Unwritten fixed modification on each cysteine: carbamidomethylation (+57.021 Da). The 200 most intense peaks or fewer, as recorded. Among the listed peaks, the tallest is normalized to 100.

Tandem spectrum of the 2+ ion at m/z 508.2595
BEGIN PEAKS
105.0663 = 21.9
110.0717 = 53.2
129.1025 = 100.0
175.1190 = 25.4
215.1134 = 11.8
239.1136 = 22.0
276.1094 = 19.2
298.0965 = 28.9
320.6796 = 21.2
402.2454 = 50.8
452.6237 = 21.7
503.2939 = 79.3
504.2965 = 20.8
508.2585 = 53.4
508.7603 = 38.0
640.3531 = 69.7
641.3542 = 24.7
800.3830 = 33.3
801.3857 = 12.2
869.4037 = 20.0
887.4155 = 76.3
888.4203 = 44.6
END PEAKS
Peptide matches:
1) KSCHTGLGR (confidence 99%)
Calculated monoisotopic mass: 1014.5029 Da | Precursor mass error: +1.5 ppm | Bonds covered: 6 of 8 | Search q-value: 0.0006 | Precursor neutral mass: 1014.504 Da
Annotated peaks:
y_1	175.1190
y_4	402.2454
y_5	503.2939
y_6	640.3531
y_6^2	320.6796
y_7	800.3830
y_8	887.4155
y_2-NH3	215.1134
y_8-H2O	869.4037
precursor^2	508.2585
internal-HT	239.1136
internal-CH	298.0965
imm. H	110.0717
y_5 M+1	504.2965
precursor^2 M+1	508.7603
y_6 M+1	641.3542
y_7 M+1	801.3857
y_8 M+1	888.4203

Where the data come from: The sample originates from Equus caballus. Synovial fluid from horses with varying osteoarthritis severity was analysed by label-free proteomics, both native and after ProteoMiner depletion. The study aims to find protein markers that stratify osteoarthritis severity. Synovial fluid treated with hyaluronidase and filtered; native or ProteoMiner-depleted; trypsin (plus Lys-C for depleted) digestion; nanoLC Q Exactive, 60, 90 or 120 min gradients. Conditions of this sample: material: synovial fluid; extract: native (no depletion). Digestion: trypsin. Spectra from Q Exactive.